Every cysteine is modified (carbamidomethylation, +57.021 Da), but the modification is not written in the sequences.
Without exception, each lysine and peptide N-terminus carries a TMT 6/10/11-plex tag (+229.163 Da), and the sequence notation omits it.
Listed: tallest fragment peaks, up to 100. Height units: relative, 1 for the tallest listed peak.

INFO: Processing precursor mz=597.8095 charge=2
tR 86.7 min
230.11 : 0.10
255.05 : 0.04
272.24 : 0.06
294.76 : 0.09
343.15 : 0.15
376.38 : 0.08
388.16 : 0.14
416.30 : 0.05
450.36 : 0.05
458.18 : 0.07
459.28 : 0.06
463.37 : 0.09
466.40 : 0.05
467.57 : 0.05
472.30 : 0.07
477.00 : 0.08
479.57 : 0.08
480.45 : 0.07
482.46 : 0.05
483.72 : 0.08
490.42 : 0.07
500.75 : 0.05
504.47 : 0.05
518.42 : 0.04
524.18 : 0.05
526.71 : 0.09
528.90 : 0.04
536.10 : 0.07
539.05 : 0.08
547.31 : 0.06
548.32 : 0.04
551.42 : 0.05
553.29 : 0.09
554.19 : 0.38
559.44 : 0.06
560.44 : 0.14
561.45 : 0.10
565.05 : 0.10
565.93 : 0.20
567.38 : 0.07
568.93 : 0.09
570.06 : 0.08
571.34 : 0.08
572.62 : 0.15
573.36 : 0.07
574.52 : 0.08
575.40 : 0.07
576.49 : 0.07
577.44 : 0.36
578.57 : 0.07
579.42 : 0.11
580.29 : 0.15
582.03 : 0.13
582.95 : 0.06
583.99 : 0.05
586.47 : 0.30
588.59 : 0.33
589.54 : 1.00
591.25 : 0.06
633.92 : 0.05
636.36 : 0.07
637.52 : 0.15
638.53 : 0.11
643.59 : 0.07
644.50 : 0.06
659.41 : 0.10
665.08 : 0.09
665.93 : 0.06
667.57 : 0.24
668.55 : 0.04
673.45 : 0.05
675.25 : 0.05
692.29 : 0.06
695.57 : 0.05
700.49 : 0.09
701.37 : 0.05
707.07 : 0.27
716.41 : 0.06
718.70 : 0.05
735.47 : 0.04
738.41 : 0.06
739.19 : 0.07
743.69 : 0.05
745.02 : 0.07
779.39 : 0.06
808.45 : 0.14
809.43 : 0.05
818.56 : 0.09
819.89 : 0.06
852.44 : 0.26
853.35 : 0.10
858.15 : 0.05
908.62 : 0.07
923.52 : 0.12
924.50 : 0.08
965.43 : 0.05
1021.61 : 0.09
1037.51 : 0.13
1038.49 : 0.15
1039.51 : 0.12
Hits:
  WSGYEAPR | probable
Formula: C52[13C]4H80N13[15N]O15
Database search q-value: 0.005
Protein: Protein mono-ADP-ribosyltransferase PARP14 (PARP14, Q460N5)
Location: 885-892
Taxon: Homo sapiens
Measured neutral mass: 1193.604 Da
Peaks accounted for:
y2 272.24
y3 343.15
y4 472.30
y6 692.29
y7 779.39
b1 416.30
b3 560.44
b5 852.44
b6 923.52
a1 388.16
p-18^2 588.59
b5 M+1 853.35
b6 M+1 924.50

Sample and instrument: Sample: Homo sapiens. The proteins had been digested by trypsin. These are CID spectra acquired on Orbitrap Fusion. Fragment masses are of low resolution, good to about 0.5 m/z.